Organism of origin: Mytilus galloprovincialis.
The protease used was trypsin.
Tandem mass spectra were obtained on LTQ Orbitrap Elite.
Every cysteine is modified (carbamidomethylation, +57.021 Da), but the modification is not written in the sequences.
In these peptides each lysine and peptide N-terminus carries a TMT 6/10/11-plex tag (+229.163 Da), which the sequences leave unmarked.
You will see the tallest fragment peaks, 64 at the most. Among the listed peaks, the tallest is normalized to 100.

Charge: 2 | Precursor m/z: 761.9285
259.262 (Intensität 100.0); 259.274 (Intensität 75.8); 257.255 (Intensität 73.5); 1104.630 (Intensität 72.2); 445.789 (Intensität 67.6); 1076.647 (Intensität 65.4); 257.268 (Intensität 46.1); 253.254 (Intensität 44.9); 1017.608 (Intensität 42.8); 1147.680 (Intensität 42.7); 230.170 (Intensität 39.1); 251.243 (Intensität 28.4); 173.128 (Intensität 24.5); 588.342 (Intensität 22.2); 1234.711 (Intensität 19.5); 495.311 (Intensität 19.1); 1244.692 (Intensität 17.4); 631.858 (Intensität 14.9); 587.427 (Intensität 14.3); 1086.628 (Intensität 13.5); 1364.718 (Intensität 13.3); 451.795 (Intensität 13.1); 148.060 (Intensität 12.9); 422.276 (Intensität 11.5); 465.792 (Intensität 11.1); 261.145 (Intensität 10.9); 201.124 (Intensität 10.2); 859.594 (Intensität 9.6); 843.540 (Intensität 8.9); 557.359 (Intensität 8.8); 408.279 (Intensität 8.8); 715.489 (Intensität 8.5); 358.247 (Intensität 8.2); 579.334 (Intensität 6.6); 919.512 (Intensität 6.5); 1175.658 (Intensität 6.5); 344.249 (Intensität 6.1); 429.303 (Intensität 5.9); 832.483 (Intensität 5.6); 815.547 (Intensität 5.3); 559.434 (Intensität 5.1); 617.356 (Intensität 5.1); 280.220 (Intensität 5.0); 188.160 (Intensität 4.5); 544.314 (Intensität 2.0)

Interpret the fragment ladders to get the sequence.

From precursor m/z 761.9285 and charge 2+, the neutral mass comes to 1521.842 Da.

b series, read from the N-terminus, starting from a proton (1.007):
b1 587.427: +586.420 = K(+229.16) with the terminal +229.16
b2 715.489: +128.062 = Q
b3 843.540: +128.051 = Q
b5 1017.608: +174.068 = tentatively S + S
b6 1104.630: +87.022 = S
MH+ less water exceeds the last b ion by 400.21, corresponding to a stretch of undetermined residues

Partial sequence: KQQ(174.068 Da)S(400.21 Da).

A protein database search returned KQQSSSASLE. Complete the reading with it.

174.068: SS, 174.064 by calculation
400.21: ASLE, 400.196 by calculation
The peptide's calculated mass is 1521.840 Da.

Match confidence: 99%
Peak identities: y1 at 148.060; cleaved tag at 230.170; y2 at 261.145; b6-NH3²⁺ at 544.314; a1 at 559.434; b7-H2O²⁺ at 579.334; b1 at 587.427; b7²⁺ at 588.342; b8²⁺ at 631.858; b2 at 715.489; a3 at 815.547; b3 at 843.540; b5 at 1017.608; a6 at 1076.647; b6-H2O at 1086.628; b6 at 1104.630; b8-H2O at 1244.692